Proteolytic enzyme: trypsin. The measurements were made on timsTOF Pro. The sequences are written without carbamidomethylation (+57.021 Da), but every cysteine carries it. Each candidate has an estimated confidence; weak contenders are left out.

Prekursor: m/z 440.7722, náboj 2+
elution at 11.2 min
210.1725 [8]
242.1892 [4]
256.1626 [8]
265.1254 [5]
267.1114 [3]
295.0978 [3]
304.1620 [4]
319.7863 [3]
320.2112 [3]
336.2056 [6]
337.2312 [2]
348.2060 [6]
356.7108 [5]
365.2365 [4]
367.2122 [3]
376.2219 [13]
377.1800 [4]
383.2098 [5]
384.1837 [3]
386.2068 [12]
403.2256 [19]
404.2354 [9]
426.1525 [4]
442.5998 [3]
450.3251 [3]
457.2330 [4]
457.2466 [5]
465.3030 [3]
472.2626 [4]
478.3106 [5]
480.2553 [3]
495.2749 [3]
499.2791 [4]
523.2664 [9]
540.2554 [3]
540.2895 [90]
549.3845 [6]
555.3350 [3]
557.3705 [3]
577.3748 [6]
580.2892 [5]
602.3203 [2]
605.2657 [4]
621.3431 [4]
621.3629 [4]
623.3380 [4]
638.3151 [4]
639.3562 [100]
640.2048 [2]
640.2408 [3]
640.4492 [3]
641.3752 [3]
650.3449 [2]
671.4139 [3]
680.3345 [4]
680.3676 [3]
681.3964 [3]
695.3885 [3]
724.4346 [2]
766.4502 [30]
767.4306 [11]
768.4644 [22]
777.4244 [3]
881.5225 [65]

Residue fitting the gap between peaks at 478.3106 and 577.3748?
With a residue mass of 99.0684, valine (V) matches the gap of 99.0642.

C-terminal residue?
Arginine (R).

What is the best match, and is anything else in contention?
  LKVHVER: 95%

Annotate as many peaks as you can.
b2: 242.1892
y2: 304.1620
y3-NH3: 386.2068
y3: 403.2256
b4: 478.3106
y4-NH3: 523.2664
y4: 540.2895
a5: 549.3845
b5: 577.3748
y5-H2O: 621.3431
y5: 639.3562

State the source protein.
Nodulin-21 / CCC1-related protein (CCNA_00754, A0A0H3C5H0), residues 4 to 10.